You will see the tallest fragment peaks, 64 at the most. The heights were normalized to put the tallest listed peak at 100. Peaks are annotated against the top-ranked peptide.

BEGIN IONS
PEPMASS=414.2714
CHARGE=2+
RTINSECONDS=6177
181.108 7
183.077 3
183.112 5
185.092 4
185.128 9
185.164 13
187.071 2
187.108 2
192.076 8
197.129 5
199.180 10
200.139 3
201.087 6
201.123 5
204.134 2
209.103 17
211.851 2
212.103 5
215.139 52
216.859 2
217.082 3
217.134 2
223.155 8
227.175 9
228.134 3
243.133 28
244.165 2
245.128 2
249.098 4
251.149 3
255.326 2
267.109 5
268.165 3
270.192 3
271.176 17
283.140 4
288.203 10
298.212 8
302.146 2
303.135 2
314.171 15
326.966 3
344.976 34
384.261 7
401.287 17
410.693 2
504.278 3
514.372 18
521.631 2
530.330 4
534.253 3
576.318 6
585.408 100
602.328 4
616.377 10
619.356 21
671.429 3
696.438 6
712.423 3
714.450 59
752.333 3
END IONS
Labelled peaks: 288.203 y2+ | 401.287 y3+ | 514.372 y4+ | 585.408 y5+ | 714.450 y6+ | 243.133 b2+ | 314.171 b3+ | 270.192 y2-H2O+ | 271.176 y2-NH3+ | 384.261 y3-NH3+ | 696.438 y6-H2O+ | 215.139 a2+ | 183.077 internal EA-H2O | 185.128 internal AL | 199.180 internal LI-CO | 201.087 internal EA | 227.175 internal LI | 298.212 internal ALI
Call: IEALIIR - possible, 50% / LEAILIR - possible, 50%
These differ only by I and L, which have the same mass.
Observed mass: 826.528 Da

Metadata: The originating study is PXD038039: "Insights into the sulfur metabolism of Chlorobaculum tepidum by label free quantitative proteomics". Material from Chlorobaculum tepidum TLS was analysed. Sample details: material: whole cell lysate; time: 40 hours post incubation. The proteins were cleaved with trypsin. MS/MS fragmentation: HCD.